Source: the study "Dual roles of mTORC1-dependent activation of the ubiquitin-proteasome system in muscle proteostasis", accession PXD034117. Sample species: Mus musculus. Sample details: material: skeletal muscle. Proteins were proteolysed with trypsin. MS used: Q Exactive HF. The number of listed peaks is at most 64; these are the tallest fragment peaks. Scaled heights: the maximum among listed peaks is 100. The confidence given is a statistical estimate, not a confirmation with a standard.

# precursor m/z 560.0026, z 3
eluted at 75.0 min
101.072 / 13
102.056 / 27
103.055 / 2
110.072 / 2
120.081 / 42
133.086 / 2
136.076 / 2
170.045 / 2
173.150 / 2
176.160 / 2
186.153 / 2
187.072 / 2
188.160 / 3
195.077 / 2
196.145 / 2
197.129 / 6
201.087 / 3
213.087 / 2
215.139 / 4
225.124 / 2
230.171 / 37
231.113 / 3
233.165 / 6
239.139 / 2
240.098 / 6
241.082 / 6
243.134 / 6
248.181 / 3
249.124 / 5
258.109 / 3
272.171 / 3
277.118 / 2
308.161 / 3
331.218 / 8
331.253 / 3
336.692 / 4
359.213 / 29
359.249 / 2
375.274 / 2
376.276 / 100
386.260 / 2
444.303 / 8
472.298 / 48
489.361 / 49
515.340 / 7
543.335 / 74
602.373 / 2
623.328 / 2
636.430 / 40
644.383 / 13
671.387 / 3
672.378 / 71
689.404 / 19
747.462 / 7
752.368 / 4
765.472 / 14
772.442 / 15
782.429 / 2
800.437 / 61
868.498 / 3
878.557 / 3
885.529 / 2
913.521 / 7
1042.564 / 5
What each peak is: 376.28 y1 +K[TMT6plex], 489.36 y2 +I, 636.43 y3 +F, 765.47 y4 +E, 878.56 y5 +L, 359.21 b1 +[TMT6plex]-E, 472.30 b2 +L, 543.34 b3 +A, 672.38 b4 +E, 800.44 b5 +Q, 913.52 b6 +L, 1042.56 b7 +E, 359.25 y1-NH3, 747.46 y4-H2O, 782.43 b5-H2O, 331.22 a1, 444.30 a2, 515.34 a3, 644.38 a4, 772.44 a5, 885.53 a6, 201.09 int(AE), 215.14 int(LE-CO), 225.12 int(LE-H2O), 240.10 int(EQ-H2O), 243.13 int(LE), 249.12 int(EF-CO), 258.11 int(EQ), 277.12 int(EF), 101.07 imm. Q, 102.06 imm. E, 120.08 imm. F, 230.17 cleaved tag
Top candidate: [TMT6plex]-ELAEQLEFIK[TMT6plex] (99%)
Modifications: a TMT 6/10/11-plex tag on the N-terminus and a TMT 6/10/11-plex tag on K10; Calculated monoisotopic mass: 1676.9755 Da; Error: +6.3 ppm; Cleavages seen: 9 of 9; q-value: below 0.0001; Source protein: Laminin subunit beta-1 (Lamb1, P02469); Location: 1301-1310; Observed mass: 1676.986 Da